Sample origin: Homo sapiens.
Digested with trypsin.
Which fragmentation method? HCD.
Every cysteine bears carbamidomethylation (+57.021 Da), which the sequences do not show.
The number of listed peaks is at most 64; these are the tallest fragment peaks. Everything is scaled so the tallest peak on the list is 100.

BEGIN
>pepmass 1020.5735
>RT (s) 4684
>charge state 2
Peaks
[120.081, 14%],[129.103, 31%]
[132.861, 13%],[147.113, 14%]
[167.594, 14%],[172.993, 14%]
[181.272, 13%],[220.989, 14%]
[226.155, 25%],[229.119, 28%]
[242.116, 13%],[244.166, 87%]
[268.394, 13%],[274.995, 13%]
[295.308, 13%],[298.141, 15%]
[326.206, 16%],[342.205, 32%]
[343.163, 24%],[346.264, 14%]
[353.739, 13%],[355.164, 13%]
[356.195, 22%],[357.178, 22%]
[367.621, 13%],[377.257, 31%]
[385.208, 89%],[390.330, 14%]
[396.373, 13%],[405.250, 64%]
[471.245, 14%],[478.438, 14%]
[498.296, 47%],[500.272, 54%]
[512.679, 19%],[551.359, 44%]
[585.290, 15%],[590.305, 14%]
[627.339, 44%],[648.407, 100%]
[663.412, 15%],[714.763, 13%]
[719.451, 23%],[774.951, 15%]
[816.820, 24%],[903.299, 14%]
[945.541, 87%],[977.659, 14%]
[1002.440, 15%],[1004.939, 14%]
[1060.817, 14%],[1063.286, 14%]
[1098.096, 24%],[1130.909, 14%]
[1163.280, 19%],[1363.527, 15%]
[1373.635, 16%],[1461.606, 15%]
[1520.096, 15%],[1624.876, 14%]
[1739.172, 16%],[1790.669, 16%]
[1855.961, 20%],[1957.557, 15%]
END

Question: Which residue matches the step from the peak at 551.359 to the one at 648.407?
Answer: The residue matching the gap of 97.048 is proline (P), residue mass 97.053.

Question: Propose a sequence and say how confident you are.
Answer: [Carbamyl]-LLDLENIQIPEAPPPIPK
Assignment confidence: almost certain, 99%

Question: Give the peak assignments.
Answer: a1 at 129.10 | y1 at 147.11 | y2-H2O at 226.16 | y2 at 244.17 | internal PEA at 298.14 | internal LDL at 342.21 | internal NIQ at 356.20 | internal LEN at 357.18 | b3 at 385.21 | internal PPPI at 405.25 | internal LDLE at 471.25 | b4 at 498.30 | y5 at 551.36 | b5 at 627.34 | y6 at 648.41 | y7 at 719.45 | y9 at 945.54

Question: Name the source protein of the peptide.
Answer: Engulfment and cell motility protein 2 (ELMO2, Q96JJ3), residues 691 to 708.